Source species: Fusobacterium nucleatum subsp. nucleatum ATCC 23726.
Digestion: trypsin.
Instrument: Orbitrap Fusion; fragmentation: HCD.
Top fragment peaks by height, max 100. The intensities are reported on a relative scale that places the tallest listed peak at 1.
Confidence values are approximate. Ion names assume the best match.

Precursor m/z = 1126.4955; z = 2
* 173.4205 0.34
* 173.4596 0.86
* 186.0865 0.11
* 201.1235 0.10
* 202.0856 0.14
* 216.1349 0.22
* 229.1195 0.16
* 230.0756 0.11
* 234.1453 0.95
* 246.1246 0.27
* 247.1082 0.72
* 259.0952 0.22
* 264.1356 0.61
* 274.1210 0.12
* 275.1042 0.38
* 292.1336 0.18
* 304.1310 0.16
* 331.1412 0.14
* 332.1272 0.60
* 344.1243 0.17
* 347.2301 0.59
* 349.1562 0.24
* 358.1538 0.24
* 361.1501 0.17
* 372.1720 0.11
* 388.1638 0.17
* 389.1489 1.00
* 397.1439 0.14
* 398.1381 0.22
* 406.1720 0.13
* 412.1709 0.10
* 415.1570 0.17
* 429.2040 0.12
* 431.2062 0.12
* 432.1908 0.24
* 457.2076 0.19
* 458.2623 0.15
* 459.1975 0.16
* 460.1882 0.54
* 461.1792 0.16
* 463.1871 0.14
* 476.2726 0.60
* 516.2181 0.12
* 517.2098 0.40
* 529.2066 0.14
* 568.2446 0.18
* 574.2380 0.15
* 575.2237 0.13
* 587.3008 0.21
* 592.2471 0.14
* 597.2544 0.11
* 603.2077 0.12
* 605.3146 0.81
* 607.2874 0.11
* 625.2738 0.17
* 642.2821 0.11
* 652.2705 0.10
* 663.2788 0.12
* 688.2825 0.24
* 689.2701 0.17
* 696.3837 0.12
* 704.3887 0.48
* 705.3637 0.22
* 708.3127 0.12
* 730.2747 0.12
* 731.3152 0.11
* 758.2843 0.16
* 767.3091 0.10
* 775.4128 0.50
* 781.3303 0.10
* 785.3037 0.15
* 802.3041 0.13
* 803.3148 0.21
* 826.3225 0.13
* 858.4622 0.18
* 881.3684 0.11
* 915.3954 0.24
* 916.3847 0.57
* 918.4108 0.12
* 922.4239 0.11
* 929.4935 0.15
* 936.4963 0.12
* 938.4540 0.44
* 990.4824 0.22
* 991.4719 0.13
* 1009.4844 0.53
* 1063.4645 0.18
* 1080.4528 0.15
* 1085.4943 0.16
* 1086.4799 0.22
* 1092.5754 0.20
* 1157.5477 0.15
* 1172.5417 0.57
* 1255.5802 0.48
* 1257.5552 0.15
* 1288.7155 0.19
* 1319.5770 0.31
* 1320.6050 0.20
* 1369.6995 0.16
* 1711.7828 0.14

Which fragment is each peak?
y2 +SK 234.1453, y3 +L 347.2301, y4 +E 476.2726, y5 +E 605.3146, y6 +V 704.3887, y7 +A 775.4128, y8 +M[Dioxidation] 938.4540, y9 +A 1009.4844, y10 +Y 1172.5417, y11 +M[Oxidation] 1319.5770, b2 +QY 292.1336, b3 +G 349.1562, b4 +G 406.1720, b11 1080.4528, y2-H2O 216.1349, y4-H2O 458.2623, y5-H2O 587.3008, y9-H2O 991.4719, y12-NH3++ 708.3127, y16-CH4SO 1711.7828, b2-H2O 274.1210, b2-NH3 275.1042, b3-H2O 331.1412, b3-NH3 332.1272, b4-H2O 388.1638, b4-NH3 389.1489, b5-H2O 459.1975, b5-NH3 460.1882, b6-H2O 516.2181, b6-NH3 517.2098, b9-H2O 802.3041, b10-H2O 915.3954, b10-NH3 916.3847, a2 264.1356, internal GGA 186.0865, internal LS 201.1235, internal VE 229.1195, internal DN 230.0756, internal EE 259.0952, internal YAM[Dioxidation] 398.1381, internal M[Dioxidation]AVE 463.1871

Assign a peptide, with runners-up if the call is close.
QYGGAGGDNLM[Oxidation]YAM[Dioxidation]AVEELSK (confidence 0.90)

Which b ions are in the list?
b2, b3, b4 and b11.

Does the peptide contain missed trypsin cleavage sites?
There are none.

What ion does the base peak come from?
At m/z 389.1489: b4-NH3, corresponding to the first 4 residues (QYGG), charge 1+ after loss of ammonia.

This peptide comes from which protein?
Acyl-CoA dehydrogenase, C-terminal domain protein (bcd2, D5RDU9), residues 58 to 78.